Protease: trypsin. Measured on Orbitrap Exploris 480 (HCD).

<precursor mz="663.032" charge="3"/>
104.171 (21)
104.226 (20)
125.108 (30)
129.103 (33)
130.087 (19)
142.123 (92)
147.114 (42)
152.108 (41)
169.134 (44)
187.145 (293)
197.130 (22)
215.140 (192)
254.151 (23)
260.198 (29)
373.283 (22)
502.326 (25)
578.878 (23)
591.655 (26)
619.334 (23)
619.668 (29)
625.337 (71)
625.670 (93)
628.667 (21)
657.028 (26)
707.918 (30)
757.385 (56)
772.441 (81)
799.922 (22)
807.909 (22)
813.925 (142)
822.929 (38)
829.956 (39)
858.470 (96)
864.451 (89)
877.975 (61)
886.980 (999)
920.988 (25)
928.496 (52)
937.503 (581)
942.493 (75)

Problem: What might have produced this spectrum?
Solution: LTGGDEEELRKKEELLK
How sure: 99%

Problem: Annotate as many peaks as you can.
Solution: 129.103 y1-H2O | 130.087 y1-NH3 | 147.114 y1 | 187.145 y3++ | 197.130 b2-H2O | 215.140 b2 | 254.151 b3-H2O | 260.198 y2 | 373.283 y3 | 502.326 y4 | 578.878 y9++ | 591.655 y15+++ | 625.337 y16+++ | 625.670 y16+++ isotope | 657.028 p-H2O+++ | 707.918 y11++ | 772.441 y12++ | 807.909 b14++ | 829.956 y13++ | 858.470 y14++ | 864.451 b15++ | 877.975 y15-H2O++ | 886.980 y15++ | 920.988 b16++ | 928.496 y16-H2O++ | 937.503 y16++